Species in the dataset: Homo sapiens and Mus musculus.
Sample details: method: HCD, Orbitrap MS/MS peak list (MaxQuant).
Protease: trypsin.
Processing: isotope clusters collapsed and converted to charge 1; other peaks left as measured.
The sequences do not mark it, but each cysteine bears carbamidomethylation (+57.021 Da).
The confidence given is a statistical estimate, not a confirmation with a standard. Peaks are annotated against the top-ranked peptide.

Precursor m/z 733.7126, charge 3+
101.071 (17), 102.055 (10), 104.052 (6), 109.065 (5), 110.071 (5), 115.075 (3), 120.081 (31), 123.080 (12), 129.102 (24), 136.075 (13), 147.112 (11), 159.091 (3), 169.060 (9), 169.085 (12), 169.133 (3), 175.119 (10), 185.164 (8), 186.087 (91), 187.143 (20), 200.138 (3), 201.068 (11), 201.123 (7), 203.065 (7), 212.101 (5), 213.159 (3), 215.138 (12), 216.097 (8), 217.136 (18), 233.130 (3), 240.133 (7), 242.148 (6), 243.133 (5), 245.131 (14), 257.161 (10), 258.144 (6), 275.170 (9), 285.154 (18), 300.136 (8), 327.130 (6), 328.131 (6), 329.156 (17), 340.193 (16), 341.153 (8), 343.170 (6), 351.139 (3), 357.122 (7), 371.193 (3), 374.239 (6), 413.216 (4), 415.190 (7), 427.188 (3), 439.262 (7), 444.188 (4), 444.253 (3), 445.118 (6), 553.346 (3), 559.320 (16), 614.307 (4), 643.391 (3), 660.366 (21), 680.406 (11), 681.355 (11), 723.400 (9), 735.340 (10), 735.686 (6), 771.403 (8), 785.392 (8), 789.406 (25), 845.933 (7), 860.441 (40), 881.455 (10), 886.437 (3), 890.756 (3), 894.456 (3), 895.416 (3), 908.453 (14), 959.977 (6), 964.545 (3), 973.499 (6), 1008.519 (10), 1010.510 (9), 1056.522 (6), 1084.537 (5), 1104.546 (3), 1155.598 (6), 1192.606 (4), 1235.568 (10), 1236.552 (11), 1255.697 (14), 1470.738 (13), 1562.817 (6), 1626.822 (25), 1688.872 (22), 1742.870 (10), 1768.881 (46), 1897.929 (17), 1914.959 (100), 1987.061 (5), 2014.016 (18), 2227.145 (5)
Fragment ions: y1 +K = 147.112 | y2 +Q = 275.170 | y3 +V = 374.239 | y5 +GQ = 559.320 | y6 +T = 660.366 | y7 +E = 789.406 | y8 +A = 860.441 | y16 = 1914.959 | y17 +V = 2014.016 | b2 +AN = 186.087 | b3 +V = 285.154 | b10 = 1192.606 | y1-18 = 129.102 | y2-17 = 258.144 | y7-18 = 771.403 | y16-17 = 1897.929 | b2-17 = 169.060 | b8-17^2 = 444.253 | a3 = 257.161 | imm Q = 101.071 | imm E = 102.055 | imm F = 120.081
Call: ANVPNK(cr)VIQCFAETGQVQK (30%)
Observed mass: 2198.116 Da